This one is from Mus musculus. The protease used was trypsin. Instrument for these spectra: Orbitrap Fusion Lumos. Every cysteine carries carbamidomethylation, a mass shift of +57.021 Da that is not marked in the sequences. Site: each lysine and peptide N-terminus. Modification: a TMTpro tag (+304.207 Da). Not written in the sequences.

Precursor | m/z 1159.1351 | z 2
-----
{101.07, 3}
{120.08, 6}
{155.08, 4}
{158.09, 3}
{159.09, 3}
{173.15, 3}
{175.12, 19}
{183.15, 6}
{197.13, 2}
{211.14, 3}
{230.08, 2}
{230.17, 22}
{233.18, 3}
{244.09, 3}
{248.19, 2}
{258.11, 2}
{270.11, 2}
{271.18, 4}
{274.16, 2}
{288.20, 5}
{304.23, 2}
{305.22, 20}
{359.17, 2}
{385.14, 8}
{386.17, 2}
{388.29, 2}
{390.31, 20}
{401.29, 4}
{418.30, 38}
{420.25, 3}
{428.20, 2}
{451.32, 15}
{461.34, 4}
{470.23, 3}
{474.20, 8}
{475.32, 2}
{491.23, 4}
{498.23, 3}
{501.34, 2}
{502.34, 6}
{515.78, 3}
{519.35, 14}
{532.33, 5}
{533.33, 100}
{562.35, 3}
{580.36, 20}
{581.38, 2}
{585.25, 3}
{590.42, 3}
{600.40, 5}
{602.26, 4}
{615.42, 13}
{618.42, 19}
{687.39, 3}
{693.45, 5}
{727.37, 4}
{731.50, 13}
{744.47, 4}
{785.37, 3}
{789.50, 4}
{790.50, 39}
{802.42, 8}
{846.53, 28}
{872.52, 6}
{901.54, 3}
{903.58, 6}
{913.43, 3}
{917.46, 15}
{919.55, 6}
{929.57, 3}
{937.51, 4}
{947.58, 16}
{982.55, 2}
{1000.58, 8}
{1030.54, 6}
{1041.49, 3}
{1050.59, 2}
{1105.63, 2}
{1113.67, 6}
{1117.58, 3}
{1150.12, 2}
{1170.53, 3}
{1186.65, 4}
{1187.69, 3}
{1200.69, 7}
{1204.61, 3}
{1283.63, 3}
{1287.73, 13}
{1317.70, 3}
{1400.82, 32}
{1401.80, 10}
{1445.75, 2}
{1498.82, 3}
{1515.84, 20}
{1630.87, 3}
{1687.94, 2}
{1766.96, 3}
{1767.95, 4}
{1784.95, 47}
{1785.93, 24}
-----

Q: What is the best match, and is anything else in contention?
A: LDPGDDISSLQQEITILR
Confidence in the match: 99%
Runners-up: none close

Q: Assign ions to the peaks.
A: 175.12 is y1 | 288.20 is y2 | 401.29 is y3 | 502.34 is y4 | 615.42 is y5 | 744.47 is y6 | 872.52 is y7 | 1000.58 is y8 | 1113.67 is y9 | 1200.69 is y10 | 1287.73 is y11 | 1400.82 is y12 | 1515.84 is y13 | 1630.87 is y14 | 1784.95 is y16 | 418.30 is b1 | 533.33 is b2 | 802.42 is b5 | 917.46 is b6 | 1030.54 is b7 | 1117.58 is b8 | 1204.61 is b9 | 1317.70 is b10 | 1445.75 is b11 | 158.09 is y1-NH3 | 271.18 is y2-NH3 | 1498.82 is y13-NH3 | 1767.95 is y16-NH3 | 390.31 is a1 | 1150.12 is parent-H2O++ | 155.08 is int. PG | 258.11 is int. QE | 270.11 is int. DPG | 385.14 is int. DPGD | 386.17 is int. QQE | 498.23 is int. PGDDI | 585.25 is int. PGDDIS | 101.07 is imm. Q | 305.22 is tag ion

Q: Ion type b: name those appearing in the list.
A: b1, b2, b5, b6, b7, b8, b9, b10 and b11.

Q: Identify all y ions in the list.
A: y1, y2, y3, y4, y5, y6, y7, y8, y9, y10, y11, y12, y13, y14 and y16.

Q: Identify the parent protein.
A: Mitogen-activated protein kinase kinase kinase kinase 2 (Map4k2, Q61161), residues 49 to 66.

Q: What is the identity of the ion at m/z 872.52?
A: Ion: y7. m/z: 872.52. Corresponds to the last 7 residues (QEITILR), charge 1+.